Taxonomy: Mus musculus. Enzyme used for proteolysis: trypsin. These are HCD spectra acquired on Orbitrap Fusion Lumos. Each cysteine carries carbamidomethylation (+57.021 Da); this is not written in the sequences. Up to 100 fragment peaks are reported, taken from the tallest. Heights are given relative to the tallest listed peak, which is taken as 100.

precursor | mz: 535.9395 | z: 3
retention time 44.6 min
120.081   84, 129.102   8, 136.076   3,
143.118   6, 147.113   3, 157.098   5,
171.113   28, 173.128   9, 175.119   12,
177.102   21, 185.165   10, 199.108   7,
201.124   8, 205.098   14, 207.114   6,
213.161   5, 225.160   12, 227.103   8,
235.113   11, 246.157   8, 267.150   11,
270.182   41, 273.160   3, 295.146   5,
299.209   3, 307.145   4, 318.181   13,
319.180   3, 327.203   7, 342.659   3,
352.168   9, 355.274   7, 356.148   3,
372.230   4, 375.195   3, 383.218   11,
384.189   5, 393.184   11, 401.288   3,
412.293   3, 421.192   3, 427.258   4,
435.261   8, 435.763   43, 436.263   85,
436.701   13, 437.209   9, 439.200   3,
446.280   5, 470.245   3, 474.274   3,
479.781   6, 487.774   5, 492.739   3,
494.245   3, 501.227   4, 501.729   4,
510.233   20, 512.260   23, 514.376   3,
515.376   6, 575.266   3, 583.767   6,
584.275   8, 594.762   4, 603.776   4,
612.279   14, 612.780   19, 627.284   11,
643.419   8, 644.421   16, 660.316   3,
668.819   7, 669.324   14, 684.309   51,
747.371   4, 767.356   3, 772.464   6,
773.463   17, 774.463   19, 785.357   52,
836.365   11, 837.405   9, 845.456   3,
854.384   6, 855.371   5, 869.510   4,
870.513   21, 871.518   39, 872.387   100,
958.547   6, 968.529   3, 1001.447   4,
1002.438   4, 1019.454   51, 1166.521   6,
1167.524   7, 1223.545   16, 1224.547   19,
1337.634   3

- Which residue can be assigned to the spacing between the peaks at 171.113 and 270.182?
  For a gap of 99.069, the match is valine (V), with residue mass 99.068.

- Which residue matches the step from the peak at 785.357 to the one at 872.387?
  Gap of 87.030 observed, consistent with residue mass 87.032 for serine (S).

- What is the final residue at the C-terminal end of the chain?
  R, arginine.

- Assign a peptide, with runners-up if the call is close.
  LGVLGFFSTGDEHAR
Assignment confidence: high, 99%
Other candidates: nothing close

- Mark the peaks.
  872.387 -> y8, 120.081 -> imm F, 785.357 -> y7, 684.309 -> y6, 1019.454 -> y9, 270.182 -> b3, 171.113 -> b2, 512.260 -> y4, 177.102 -> internal GF-CO, 510.233 -> y9 2+, 1224.547 -> y11 isotope, 612.780 -> y11 2+ isotope, 1223.545 -> y11, 612.279 -> y11 2+, 205.098 -> internal GF, 436.701 -> y8 2+, 318.181 -> internal LGF, 175.119 -> y1, 267.150 -> internal FF-CO, 383.218 -> y3, 393.184 -> y7 2+, 627.284 -> y5, 185.165 -> internal VL-CO, 352.168 -> internal GFF, 129.102 -> internal GV-CO, 246.157 -> y2, 1167.524 -> y10 isotope, 668.819 -> y12 2+, 327.203 -> internal GVLG, 583.767 -> y10 2+, 1166.521 -> y10, 854.384 -> y8-H2O, 143.118 -> a2, 855.371 -> y8-NH3, 295.146 -> internal FF, 157.098 -> internal GV, 213.161 -> internal VL, 1002.438 -> y9-NH3, 501.729 -> y9-H2O 2+ isotope, 501.227 -> y9-H2O 2+, 1001.447 -> y9-H2O, 660.316 -> y12-NH3 2+, 342.659 -> y6 2+, 494.245 -> y4-H2O, 439.200 -> internal GFFS, 767.356 -> y7-H2O
Likely also present: LSPEELLLR, charge 2, m/z 535.32; its peaks: 201.124 -> b2, 401.288 -> y3, 514.376 -> y4, 643.419 -> y5, 772.464 -> y6, 869.510 -> y7